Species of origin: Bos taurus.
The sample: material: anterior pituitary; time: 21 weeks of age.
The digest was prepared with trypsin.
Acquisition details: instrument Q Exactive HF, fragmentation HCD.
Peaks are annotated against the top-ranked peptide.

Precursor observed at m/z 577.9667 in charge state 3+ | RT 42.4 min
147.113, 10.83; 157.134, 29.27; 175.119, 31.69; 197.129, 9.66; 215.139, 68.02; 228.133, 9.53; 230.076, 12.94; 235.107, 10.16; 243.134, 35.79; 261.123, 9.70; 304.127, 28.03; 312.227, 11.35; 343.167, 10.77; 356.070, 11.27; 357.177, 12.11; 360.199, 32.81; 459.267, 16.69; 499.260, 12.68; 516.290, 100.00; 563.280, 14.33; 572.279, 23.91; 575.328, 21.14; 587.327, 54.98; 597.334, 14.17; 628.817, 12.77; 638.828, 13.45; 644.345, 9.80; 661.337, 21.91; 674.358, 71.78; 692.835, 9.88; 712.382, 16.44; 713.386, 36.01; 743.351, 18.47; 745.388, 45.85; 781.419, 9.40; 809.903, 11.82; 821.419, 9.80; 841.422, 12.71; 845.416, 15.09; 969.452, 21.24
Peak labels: y1 +R at 175.119, y5 at 661.337, y7 +PS at 845.416, y10^2+ +QRF at 638.828, y12^2+ +NV at 745.388, y13^2+ +E at 809.903, b2 +LE at 243.134, b3 +N at 357.177, y5-64 at 597.334, y7-64 at 781.419, y12-64^2+ at 713.386, a2 at 215.139
Peptide: LENVQRFPSPEM[Oxidation]IR
Reliability: 0.99
PTMs: oxidation on M12
Mass error: +0.5 ppm
Matched intensity: 34%
Cleavages seen: 7 of 13
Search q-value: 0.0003
Protein: Secretogranin-2 (SCG2, P20616)
Protein positions: 44-57
Order not shown by the fragments: Q5-F7, P8-S9, P10-I13
Likely co-fragmented peptide: RLTGFHETSNINDFSAGVANR, charge 4, m/z 577.29; its peaks: y3 at 360.199, y4 at 459.267, y5 at 516.290, b5 at 575.328, y6 at 587.327, y7 at 674.358